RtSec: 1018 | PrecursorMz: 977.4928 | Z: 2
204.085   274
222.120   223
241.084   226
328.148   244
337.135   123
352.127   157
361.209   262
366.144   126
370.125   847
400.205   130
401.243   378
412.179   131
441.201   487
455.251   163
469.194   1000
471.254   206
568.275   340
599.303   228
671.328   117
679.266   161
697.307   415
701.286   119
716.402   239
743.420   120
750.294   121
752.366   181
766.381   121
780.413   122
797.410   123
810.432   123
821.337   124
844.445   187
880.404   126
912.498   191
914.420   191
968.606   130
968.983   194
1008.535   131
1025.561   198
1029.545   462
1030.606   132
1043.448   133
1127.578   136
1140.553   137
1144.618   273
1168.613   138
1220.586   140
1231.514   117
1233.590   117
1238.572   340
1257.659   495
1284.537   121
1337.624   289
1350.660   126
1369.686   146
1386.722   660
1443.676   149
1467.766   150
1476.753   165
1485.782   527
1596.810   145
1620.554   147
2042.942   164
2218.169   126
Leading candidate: (-17.03)-QEEVVEIDGKQVQQKDV [confident]
Formula: C83H136N22O32 | Monoisotopic mass: 1952.9691 Da | Mass error: +1.0 ppm | Bond coverage: 11 of 16 | From protein: Glycoprotein integral membrane protein 1 (GINM1, Q9NU53) | Residues: 133-149 | Protein's organism: Homo sapiens | Measured neutral mass: 1952.971 Da | Residues whose order the peaks leave open: Q1-E2, G9-K10, K15-V17
Assigned peaks: 241.084: b2, 352.127: b3-H2O, 361.209: y3, 370.125: b3, 441.201: a4, 469.194: b4, 471.254: y4-H2O, 568.275: b5, 599.303: y5-H2O, 697.307: b6, 716.402: y6, 743.420: y13(2+), 797.410: b14(2+), 844.445: y7, 968.983: precursor-NH3(2+), 1029.545: y9, 1127.578: y10-NH3, 1144.618: y10, 1220.586: b11-H2O, 1238.572: b11, 1257.659: y11, 1337.624: b12, 1369.686: y12-NH3, 1386.722: y12, 1467.766: y13-H2O, 1485.782: y13

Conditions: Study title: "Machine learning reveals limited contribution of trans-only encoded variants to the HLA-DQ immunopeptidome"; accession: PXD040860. The sample was prepared from Homo sapiens. Conditions of this sample: run type: fraction series; strain: IHW09023; material: HLA-homozygous B lymphoblastoid cells; medium: RPMI with 15% fetal bovine serum and sodium pyruvate; extract: HLA-DQ-bound peptides (SPVL3 antibody affinity eluate); fraction: RP-HPLC fraction 19. Digestion enzyme: none used. Acquisition instrument: TripleTOF 5600.